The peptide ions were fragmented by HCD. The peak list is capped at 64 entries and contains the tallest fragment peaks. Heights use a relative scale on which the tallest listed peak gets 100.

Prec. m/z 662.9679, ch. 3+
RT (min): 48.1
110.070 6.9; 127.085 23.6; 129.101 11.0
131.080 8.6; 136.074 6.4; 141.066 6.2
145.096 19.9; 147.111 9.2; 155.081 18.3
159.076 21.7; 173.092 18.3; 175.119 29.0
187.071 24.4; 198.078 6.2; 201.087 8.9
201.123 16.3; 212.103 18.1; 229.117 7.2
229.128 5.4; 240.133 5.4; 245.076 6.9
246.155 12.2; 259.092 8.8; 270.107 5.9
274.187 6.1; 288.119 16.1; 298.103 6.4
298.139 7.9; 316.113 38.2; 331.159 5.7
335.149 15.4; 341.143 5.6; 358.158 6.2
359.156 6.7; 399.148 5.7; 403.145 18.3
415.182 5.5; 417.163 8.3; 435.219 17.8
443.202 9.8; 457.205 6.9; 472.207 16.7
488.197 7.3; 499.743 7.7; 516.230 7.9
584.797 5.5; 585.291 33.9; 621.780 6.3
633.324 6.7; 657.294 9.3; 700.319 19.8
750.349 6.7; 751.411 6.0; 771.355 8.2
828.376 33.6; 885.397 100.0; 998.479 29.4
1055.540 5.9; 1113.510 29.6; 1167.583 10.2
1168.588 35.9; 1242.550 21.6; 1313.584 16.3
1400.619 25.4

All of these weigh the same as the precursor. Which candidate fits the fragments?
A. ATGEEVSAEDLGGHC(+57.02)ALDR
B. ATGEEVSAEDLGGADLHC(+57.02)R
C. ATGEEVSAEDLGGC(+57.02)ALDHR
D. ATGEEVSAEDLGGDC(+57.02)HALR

It is B, ATGEEVSAEDLGGADLHC(+57.02)R. The counts of b and y ions that match are 17 for A, 21 for B, 17 for C and 17 for D.

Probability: 99%
Peak labels:
imm. H	110.070
internal TG-CO	131.080
internal TG-H2O	141.066
a2	145.096
b2-H2O	155.081
internal TG	159.076
b2	173.092
y1	175.119
internal GE	187.071
internal AE	201.087
internal EV-CO	201.123
b3-H2O	212.103
internal EV	229.117
internal ED	245.076
internal EE	259.092
internal TGE-H2O	270.107
internal TGE	288.119
internal GEE-H2O	298.103
internal GEE	316.113
a4	331.159
y2	335.149
b4-H2O	341.143
internal EEV	358.158
b4	359.156
internal SAED	403.145
internal GEEV	415.182
internal TGEE	417.163
y8++	443.202
y3	472.207
b5	488.197
y9++	499.743
y4	585.291
y11++	621.780
y12++	657.294
y5	700.319
y14++	750.349
y6	771.355
y7	828.376
y8	885.397
y9	998.479
y10	1113.510
y11	1242.550
y12	1313.584
y13	1400.619